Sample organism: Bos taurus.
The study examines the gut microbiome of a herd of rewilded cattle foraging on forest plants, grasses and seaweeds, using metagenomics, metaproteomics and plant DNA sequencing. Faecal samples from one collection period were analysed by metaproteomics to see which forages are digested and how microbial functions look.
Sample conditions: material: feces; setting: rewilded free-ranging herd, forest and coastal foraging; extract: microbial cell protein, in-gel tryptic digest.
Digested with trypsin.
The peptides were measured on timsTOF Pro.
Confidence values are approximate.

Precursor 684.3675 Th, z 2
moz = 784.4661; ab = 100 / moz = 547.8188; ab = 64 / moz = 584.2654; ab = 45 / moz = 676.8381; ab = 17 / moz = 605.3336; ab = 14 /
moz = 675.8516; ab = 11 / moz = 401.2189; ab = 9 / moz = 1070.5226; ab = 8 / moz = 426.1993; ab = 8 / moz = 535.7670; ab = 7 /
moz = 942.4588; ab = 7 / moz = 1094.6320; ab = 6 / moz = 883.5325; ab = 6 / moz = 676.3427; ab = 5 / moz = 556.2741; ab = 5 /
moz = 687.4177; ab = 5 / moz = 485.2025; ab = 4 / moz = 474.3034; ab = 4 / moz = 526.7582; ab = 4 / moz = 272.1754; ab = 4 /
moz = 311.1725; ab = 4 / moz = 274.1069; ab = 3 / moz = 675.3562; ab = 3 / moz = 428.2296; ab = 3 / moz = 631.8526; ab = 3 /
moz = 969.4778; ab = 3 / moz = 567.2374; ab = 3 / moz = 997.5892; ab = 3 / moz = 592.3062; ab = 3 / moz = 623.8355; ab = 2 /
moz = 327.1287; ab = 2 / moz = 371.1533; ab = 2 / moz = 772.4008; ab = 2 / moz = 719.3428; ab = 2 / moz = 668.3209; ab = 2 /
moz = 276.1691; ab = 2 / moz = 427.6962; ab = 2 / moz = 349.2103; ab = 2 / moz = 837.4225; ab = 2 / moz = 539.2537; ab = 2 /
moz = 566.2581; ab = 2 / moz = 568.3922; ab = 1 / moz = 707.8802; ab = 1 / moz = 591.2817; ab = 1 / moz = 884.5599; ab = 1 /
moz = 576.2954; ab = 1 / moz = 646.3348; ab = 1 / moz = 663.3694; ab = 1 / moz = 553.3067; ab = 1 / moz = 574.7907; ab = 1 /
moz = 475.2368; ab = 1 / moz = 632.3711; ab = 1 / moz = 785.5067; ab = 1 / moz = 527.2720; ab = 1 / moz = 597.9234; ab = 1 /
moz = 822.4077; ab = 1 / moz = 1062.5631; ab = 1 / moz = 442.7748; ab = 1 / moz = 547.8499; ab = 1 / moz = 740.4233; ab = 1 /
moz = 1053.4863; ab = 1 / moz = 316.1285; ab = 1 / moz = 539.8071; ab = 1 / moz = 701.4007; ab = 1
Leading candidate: SADPNVPNVVVTR (confidence 0.99)
Elemental formula: C58H98N18O20 | Monoisotopic mass: 1366.7205 Da | Intensity explained: 72% | Bonds covered: 8 of 12 | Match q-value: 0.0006 | Precursor neutral mass: 1366.720 Da | Termini: one end was not made by the enzyme | Stretches of unproven order: S1-A2, N8-V9, T12-R13
Fragment matches: y2 (276.1691) | y4 (474.3034) | y6 (687.4177) | y7 (784.4661) | y8 (883.5325) | y9 (997.5892) | y10 (1094.6320) | y10++ (547.8188) | y11++ (605.3336) | b3 (274.1069) | b4 (371.1533) | b5 (485.2025) | b6 (584.2654) | y12-H2O++ (631.8526) | b6-H2O (566.2581) | b6-NH3 (567.2374) | a6 (556.2741) | parent-H2O++ (675.3562) | parent-NH3++ (675.8516) | int. PNV (311.1725) | int. DPN (327.1287) | int. DPNV (426.1993)